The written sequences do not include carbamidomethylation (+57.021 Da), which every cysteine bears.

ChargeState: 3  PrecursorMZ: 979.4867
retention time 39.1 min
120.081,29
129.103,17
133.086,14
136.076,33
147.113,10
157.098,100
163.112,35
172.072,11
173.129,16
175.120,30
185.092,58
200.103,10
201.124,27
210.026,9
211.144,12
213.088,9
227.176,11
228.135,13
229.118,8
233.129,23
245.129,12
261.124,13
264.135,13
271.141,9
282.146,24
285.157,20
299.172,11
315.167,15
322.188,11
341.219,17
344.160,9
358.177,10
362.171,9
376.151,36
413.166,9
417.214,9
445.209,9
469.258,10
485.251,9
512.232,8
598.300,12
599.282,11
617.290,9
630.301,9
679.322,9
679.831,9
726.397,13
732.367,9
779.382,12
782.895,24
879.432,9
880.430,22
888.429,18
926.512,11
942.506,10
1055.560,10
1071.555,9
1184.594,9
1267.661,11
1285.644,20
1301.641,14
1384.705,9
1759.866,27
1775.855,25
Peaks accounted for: 120.081 -> imm F | 136.076 -> imm Y | 157.098 -> a2 | 172.072 -> int. GN | 173.129 -> int. VT-CO | 175.120 -> y1 | 185.092 -> b2 | 201.124 -> int. VT | 228.135 -> int. NL | 233.129 -> int. PY-CO | 261.124 -> int. PY | 264.135 -> b3-H2O | 282.146 -> b3 | 285.157 -> int. LGN | 322.188 -> y2 | 344.160 -> int. PYT-H2O | 358.177 -> int. PPY | 362.171 -> int. PYT | 417.214 -> a4 | 445.209 -> b4 | 469.258 -> y3 | 598.300 -> y4 | 599.282 -> b6-H2O | 617.290 -> b6 | 726.397 -> y5 | 879.432 -> y14-H2O²⁺ | 888.429 -> y14²⁺ | 926.512 -> y7 | 1055.560 -> y8 | 1184.594 -> y9 | 1285.644 -> y10 | 1384.705 -> y11 | 1775.855 -> y14
Best candidate: SPPYTAFLGNLP(+15.99)YDVTEESIKEFFR
Estimated confidence: more likely than not, 70%
Other candidates: none close

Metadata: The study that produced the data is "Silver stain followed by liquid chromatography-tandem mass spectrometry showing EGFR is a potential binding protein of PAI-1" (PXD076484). Species of origin: Homo sapiens. Recorded for this sample: strain: Panc-1; material: pancreatic ductal adenocarcinoma cells; treatment: pull-down with bait Flag-PAI-1; extract: anti-Flag immunoprecipitate. Peptides were generated by digestion with trypsin. The fragmentation method was HCD, and the measurements were made on Q Exactive Plus.